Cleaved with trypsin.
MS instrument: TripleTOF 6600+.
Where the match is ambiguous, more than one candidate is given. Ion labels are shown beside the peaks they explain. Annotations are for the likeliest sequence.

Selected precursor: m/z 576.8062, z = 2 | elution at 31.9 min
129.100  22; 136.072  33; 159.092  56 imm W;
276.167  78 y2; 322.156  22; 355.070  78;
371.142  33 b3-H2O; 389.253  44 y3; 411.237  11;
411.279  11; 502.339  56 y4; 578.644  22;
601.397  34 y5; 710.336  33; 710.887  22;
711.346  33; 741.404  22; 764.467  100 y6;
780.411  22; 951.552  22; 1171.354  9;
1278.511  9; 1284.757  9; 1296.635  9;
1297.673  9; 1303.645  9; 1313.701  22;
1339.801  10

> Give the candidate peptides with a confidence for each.
DSWYVLLTR - 99%

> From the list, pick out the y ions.
y2, y3, y4, y5 and y6.

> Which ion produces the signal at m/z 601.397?
The ion at m/z 601.397 is y5, corresponding to the last 5 residues (VLLTR), charge 1+.

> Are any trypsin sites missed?
None were missed.